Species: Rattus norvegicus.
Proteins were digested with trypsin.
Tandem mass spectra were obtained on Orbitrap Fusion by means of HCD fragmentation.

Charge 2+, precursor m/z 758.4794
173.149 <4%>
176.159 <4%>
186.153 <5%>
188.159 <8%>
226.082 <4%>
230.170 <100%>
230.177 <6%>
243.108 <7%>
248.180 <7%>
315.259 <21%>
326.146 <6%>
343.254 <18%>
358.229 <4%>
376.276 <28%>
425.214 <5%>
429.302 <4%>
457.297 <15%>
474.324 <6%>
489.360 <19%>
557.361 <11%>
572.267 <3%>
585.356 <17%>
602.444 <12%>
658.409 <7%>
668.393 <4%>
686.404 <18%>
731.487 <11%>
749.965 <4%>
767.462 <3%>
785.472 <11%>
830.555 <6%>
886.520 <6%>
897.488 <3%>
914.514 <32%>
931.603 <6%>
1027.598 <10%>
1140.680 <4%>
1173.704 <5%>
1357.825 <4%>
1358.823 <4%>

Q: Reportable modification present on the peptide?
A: Yes, the peptide is modified: a TMT 6/10/11-plex tag on the N-terminus and a TMT 6/10/11-plex tag on K9.

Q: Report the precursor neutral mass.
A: 1514.944 Da = 2 × (m/z − 1.00728).

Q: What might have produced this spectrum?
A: [+229.1629]-INQTVEILK[+229.1629] (0.99)

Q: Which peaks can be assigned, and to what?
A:
- tag ion, 230.170
- b6, 914.514
- y1, 376.276
- a1, 315.259
- y2, 489.360
- b4, 686.404
- b1, 343.254
- b3, 585.356
- b2, 457.297
- y3, 602.444
- y4, 731.487
- a3, 557.361
- b5, 785.472
- b7, 1027.598
- int(NQ), 243.108
- a4, 658.409
- a6, 886.520
- y6, 931.603
- y5, 830.555
- y8, 1173.704
- prec-NH3(2+), 749.965
- b8, 1140.680
- a2, 429.302
- b4-H2O, 668.393
- b6-NH3, 897.488
- b5-H2O, 767.462

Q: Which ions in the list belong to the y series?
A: y1, y2, y3, y4, y5, y6 and y8.